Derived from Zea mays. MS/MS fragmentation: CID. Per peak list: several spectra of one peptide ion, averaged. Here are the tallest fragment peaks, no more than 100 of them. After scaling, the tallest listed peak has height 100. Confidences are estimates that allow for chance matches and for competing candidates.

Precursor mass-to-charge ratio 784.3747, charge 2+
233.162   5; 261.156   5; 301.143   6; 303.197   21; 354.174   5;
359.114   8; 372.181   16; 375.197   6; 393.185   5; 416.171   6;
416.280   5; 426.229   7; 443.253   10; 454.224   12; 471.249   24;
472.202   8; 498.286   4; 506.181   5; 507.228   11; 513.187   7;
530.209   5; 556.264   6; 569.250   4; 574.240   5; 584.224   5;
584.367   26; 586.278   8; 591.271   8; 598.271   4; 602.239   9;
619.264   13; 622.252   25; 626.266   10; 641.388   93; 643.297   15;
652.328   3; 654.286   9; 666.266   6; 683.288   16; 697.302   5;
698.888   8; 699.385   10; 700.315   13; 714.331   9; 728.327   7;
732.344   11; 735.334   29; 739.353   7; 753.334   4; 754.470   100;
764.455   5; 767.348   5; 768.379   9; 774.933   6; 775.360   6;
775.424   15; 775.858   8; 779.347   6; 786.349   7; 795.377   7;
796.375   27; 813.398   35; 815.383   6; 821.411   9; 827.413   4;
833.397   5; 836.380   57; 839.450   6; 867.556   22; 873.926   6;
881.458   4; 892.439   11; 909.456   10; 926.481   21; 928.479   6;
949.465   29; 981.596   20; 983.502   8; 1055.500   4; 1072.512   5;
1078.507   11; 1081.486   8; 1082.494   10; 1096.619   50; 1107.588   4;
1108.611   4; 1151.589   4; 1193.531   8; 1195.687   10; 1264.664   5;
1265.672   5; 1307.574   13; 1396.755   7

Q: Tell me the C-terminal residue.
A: The residue is arginine (R).

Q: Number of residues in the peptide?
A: Its length is 13 residues.

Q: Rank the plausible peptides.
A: LFNDELTLDNMSR - very high

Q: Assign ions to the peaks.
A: 393.185 y3+; 507.228 y4+; 622.252 y5+; 735.334 y6+; 836.380 y7+; 949.465 y8+; 1078.507 y9+; 1193.531 y10+; 1307.574 y11+; 654.286 y11++; 261.156 b2+; 375.197 b3+; 619.264 b5+; 732.344 b6+; 833.397 b7+; 602.239 b5-NH3+; 714.331 b6-H2O+; 815.383 b7-H2O+; 233.162 a2+; 591.271 a5+; 775.360 precursor-H2O++; 775.858 precursor-NH3++; 359.114 internal-NDE; 472.202 internal-NDEL; 506.181 internal-FNDE

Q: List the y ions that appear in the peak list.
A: y3, y4, y5, y6, y7, y8, y9, y10 and y11.

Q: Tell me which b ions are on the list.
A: b2, b3, b5, b6 and b7.

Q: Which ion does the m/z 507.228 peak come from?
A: At m/z 507.228 the ion is y4+, which denotes the last 4 residues (NMSR), charge 1+.